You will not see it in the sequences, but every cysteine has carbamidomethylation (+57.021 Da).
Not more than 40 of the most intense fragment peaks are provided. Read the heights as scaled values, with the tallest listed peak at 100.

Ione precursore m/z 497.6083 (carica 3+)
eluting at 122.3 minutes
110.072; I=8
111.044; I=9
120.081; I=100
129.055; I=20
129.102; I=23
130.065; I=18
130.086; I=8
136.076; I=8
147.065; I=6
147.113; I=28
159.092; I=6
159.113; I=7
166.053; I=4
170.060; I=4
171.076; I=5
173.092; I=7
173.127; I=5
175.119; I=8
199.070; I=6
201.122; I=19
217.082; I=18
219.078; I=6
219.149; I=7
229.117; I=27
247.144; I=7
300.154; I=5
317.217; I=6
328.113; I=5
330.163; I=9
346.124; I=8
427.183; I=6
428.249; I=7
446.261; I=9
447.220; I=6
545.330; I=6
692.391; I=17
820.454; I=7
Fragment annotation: 147.113 -> y1+ +K | 317.217 -> y3+ +AV | 159.113 -> y3++ | 446.261 -> y4+ +E | 545.330 -> y5+ +V | 692.391 -> y6+ +F | 820.454 -> y7+ +Q | 229.117 -> b2+ +VE | 129.102 -> y1-H2O+ | 130.086 -> y1-NH3+ | 428.249 -> y4-H2O+ | 427.183 -> b4-H2O+ | 201.122 -> a2+ | 199.070 -> ES-H2O internal | 217.082 -> ES internal | 219.149 -> FV-CO internal | 247.144 -> FV internal | 300.154 -> VEA internal | 328.113 -> ESE-H2O internal | 330.163 -> SEL internal | 346.124 -> ESE internal | 447.220 -> FVEA internal | 120.081 -> immonium F
Likeliest peptide: VESELLQFVEAVK
Estimated confidence: 99%
Elemental formula: C68H111N15O22
Precursor error: +0.2 ppm
Bond coverage: 7 of 12
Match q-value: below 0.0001
Protein match: ATP synthase subunit O, mitochondrial (LOC100499796, C6SWQ6)
Position in protein: 84-96
Species: Glycine max
Observed mass: 1489.803 Da
Order not shown by the fragments: V1-E2, S3-L6, A11-V12

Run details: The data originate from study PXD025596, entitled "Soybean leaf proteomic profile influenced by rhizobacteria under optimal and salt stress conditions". The sample was prepared from Glycine max. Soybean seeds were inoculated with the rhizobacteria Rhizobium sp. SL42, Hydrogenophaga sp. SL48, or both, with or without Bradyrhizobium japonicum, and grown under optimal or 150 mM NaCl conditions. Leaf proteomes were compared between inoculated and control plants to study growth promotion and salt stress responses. Conditions of this sample: material: leaf; setting: growth chamber, vermiculite; time: 28 days after planting. The protease used was trypsin. Data were collected on Q Exactive HF.